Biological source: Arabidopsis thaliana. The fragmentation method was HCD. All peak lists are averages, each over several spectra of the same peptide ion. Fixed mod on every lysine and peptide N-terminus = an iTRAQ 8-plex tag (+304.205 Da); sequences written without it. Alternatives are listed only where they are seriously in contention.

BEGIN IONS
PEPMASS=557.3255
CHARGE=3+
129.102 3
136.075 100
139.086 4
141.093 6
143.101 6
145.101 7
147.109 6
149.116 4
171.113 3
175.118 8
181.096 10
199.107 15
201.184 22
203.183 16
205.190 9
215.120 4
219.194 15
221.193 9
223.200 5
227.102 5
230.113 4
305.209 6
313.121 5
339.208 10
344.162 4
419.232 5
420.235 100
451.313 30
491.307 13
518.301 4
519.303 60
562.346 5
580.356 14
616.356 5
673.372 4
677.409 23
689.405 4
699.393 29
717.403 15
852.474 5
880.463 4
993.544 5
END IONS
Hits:
- DVPTYLPEK: 99%
Calculated mass: 1668.9548 Da
Bond coverage: 8 of 8
From protein: Porphobilinogen deaminase, chloroplastic (HEMC, Q43316)
Residues: 157-165
Residues the ladder does not order: none
Peak labels: 420.235 b1, 136.075 Y immonium, 519.303 b2, 451.313 y1, 699.393 b4-H2O, 677.409 y3, 199.107 internal PT, 717.403 b4, 580.356 y2, 491.307 a2, 181.096 internal PT-H2O, 339.208 y3 2+, 305.209 cleaved tag, 852.474 a5, 227.102 internal PE, 616.356 b3, 993.544 b6, 562.346 y2-H2O, 880.463 b5, 689.405 a4, 171.113 internal PT-CO